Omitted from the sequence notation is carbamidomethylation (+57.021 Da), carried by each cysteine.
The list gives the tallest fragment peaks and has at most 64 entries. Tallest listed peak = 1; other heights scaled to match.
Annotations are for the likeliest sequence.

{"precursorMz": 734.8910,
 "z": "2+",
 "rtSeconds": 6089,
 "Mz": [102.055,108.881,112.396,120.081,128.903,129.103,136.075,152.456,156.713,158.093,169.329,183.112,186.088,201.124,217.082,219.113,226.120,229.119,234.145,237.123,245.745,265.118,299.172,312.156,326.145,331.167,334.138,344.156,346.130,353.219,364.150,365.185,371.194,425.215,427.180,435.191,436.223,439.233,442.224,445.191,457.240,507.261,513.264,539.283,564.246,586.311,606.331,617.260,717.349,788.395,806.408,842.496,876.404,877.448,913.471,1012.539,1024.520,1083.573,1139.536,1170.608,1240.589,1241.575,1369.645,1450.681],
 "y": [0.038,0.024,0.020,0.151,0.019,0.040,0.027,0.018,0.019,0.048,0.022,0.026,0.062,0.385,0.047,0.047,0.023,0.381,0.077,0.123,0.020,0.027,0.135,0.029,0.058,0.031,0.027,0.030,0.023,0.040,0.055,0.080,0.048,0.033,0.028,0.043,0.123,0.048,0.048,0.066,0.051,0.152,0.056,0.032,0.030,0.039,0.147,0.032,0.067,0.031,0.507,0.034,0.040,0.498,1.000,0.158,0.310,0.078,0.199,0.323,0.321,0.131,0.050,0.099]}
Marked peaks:
y4	586.311
y5 +M	717.349
y7 +PV	913.471
y8 +V	1012.539
y9 +A	1083.573
y10 +S	1170.608
b2 +NA	186.088
b3 +I	299.172
b5 +SA	457.240
b5-H2O	439.233
b6-NH3	539.283
a2	158.093
Shortlist:
- NAISAVPVMPWRQ (confidence 0.99)
Mods: none | Molecular formula: C66H105N19O17S | Error: +1.2 ppm | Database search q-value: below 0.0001 | Order not fixed by the main ion series: N1-A2, P7-V8, P10-Q13
Probably co-isolated: VETDFAAEVAAMSK/2 at m/z 734.85, with b2 229.119, y2 234.145, y3 365.185, y4 436.223, b4 445.191, y5 507.261, y6 606.331, y8 806.408, y9 877.448, y10 1024.520, y11 1139.536, y12 1240.589

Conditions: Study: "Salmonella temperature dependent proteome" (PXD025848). Biological source: Salmonella enterica subsp. enterica serovar Typhimurium str. 14028S. Experimental condition: strain: 14028s (NCTC 12023); genotype: wild type; material: whole cell lysate; treatment: growth temperature 20 °C; medium: LB medium. Protein digestion was performed with trypsin. Measurements were performed with Q Exactive as the instrument.